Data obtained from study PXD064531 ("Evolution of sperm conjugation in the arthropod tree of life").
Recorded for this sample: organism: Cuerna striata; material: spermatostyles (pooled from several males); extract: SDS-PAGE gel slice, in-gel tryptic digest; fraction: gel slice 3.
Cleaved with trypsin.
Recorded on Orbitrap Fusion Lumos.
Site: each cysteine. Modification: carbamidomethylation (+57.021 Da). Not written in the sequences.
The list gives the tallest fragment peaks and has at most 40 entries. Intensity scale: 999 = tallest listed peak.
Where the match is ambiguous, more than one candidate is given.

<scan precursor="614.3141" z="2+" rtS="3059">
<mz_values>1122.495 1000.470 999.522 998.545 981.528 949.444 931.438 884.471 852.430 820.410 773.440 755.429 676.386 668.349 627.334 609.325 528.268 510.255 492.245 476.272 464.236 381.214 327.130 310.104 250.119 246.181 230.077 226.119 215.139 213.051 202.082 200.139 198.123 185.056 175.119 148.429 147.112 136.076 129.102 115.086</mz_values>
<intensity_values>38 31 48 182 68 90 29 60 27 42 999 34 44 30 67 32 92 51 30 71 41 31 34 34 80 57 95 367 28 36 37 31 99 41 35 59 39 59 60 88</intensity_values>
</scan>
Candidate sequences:
  DNPQPSITEVK [99%]
PTMs: none | Molecular formula: C52H86N14O20 | Monoisotopic mass: 1226.6143 Da | Mass error: -0.5 ppm | Explained intensity: 73% | Bond coverage: 7 of 10 | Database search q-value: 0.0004 | Measured neutral mass: 1226.614 Da | Order not fixed by the main ion series: D1-N2, S6-I7, T8-E9
Fragment matches: 129.102 [y1-H2O] | 147.112 [y1] | 198.123 [internal PQ-CO] | 202.082 [a2] | 213.051 [b2-NH3] | 215.139 [internal IT] | 226.119 [internal PQ] | 230.077 [b2] | 246.181 [y2] | 310.104 [b3-NH3] | 327.130 [b3] | 476.272 [y4] | 528.268 [internal PSITE] | 627.334 [internal PSITEV] | 676.386 [y6] | 755.429 [y7-H2O] | 773.440 [y7] | 884.471 [y8-NH3] | 981.528 [y9-NH3] | 998.545 [y9]